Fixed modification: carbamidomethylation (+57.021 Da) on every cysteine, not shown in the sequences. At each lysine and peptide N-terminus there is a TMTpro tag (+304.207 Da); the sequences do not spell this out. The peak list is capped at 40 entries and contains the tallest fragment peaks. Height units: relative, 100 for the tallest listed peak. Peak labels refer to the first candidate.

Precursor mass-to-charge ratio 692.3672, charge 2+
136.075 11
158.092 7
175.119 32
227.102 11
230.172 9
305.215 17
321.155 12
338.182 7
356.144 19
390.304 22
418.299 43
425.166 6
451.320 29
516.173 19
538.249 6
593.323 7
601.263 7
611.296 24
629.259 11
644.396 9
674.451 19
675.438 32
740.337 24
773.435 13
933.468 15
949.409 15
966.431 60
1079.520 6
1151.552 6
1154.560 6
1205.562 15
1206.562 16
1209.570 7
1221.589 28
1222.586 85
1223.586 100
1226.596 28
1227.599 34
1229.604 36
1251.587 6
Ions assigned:
136.075: Imm-Y
158.092: y1-NH3
175.119: y1
305.215: cleaved tag
321.155: y2-NH3
338.182: y2
356.144: int PEE
390.304: a1
418.299: b1
516.173: int PEEC
611.296: y4
629.259: int PEECI
644.396: b3
740.337: y5
773.435: b4
933.468: b5
949.409: y7-NH3
966.431: y7
Peptide candidates:
1) LPEECIYR - near certain, 99%
Modifications: only the fixed ones; Formula: C55[13C]7H99N13[15N]2O18S; Precursor mass error: +0.7 ppm; Matched intensity: 42%; Bonds covered: 6 of 7; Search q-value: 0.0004; Protein: Mediator of RNA polymerase II transcription subunit 13 (MED13, Q9UHV7); Stretches of unproven order: P2-E3

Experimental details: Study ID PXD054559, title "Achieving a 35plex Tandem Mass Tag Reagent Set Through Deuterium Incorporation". The sample was prepared from Homo sapiens. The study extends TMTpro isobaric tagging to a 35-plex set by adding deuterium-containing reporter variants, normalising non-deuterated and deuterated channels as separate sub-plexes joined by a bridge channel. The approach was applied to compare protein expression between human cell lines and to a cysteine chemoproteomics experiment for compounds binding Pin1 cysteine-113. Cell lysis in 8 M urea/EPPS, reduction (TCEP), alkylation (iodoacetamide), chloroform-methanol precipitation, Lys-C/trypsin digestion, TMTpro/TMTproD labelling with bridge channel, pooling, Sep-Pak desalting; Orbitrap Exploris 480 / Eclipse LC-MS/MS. Sample conditions: material: cells. The protease here was trypsin. Fragmentation was carried out by HCD.